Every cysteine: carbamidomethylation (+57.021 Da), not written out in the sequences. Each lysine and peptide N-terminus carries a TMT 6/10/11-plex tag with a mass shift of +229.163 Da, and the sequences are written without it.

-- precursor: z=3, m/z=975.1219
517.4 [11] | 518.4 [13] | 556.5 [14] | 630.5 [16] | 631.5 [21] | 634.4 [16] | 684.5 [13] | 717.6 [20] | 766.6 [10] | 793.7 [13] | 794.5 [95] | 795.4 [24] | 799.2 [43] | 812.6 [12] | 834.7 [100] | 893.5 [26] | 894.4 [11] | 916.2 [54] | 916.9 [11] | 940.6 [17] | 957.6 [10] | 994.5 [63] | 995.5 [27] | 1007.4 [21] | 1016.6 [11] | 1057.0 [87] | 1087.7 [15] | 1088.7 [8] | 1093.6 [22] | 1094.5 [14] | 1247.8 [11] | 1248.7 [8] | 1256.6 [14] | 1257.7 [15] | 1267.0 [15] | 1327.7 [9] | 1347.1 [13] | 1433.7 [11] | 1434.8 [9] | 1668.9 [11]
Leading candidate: NIVQQQFCGEYAYVTVCNQCGR (confidence 0.99)
Chemical formula: C121[13C]4H192N35[15N]O39S3; Monoisotopic mass: 2922.3414 Da; Intensity explained: 75%; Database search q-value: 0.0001; Taxon: Homo sapiens
Ion assignments: 556.5 = b3, 634.4 = y5, 684.5 = b4, 717.6 = b10++, 794.5 = y6, 795.4 = y6 isotope, 799.2 = b11++, 812.6 = b5, 834.7 = b12++, 893.5 = y7, 894.4 = y7 isotope, 916.2 = b13++, 940.6 = b6, 994.5 = y8, 995.5 = y8 isotope, 1087.7 = b7, 1088.7 = b7 isotope, 1093.6 = y9, 1094.5 = y9 isotope, 1247.8 = b8, 1248.7 = b8 isotope, 1256.6 = y10, 1257.7 = b19-H2O++, 1267.0 = b19++, 1327.7 = y11, 1347.1 = b20++, 1433.7 = b10, 1434.8 = b10 isotope

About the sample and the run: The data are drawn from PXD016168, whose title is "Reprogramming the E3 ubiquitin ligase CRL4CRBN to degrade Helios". The specimen is from Homo sapiens. Experimental condition: run type: fraction series; strain: Jurkat; material: cells; health: T-cell acute lymphoblastic leukemia cell line; time: 4 hours; tmt channels: vehicle (DMSO) x3, ALV1 1 µM, ALV2 1 µM; fraction: 19. Peptides were generated by digestion with trypsin. Spectra from Orbitrap Fusion Lumos, fragmentation method CID. Fragment m/z values are accurate only to about 0.5.